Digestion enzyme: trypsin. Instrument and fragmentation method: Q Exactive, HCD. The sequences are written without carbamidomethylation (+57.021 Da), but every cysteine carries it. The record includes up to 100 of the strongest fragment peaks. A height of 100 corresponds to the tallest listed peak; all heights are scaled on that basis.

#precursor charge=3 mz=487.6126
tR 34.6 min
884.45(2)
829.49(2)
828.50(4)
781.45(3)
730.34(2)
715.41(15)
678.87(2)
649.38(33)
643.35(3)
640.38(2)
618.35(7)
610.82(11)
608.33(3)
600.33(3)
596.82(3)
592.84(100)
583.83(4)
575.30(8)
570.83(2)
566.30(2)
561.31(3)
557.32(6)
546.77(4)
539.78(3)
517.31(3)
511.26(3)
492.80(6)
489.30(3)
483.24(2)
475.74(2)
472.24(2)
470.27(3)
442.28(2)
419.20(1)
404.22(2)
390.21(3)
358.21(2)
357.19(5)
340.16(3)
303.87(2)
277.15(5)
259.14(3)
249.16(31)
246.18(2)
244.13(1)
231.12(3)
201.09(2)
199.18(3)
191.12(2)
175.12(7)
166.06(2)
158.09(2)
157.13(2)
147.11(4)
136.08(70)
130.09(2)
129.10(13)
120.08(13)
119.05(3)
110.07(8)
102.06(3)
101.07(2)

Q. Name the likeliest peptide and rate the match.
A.
1. YLAERIPTLQTR - 99%

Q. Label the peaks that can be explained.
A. 101.07 [imm(Q)]; 102.06 [imm(E)]; 136.08 [imm(Y)]; 158.09 [y_1-NH3]; 175.12 [y_1]; 201.09 [internal AE]; 249.16 [a_2]; 259.14 [b_2-H2O]; 277.15 [b_2]; 357.19 [internal AER]; 358.21 [y_6 2+]; 404.22 [y_3]; 470.27 [internal LAER]; 492.80 [y_8 2+]; 517.31 [y_4]; 557.32 [y_9 2+]; 583.83 [y_10-H2O 2+]; 592.84 [y_10 2+]; 618.35 [y_5]; 640.38 [y_11-H2O 2+]; 649.38 [y_11 2+]; 715.41 [y_6]; 828.50 [y_7]

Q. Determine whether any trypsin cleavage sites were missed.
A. 1, after R5.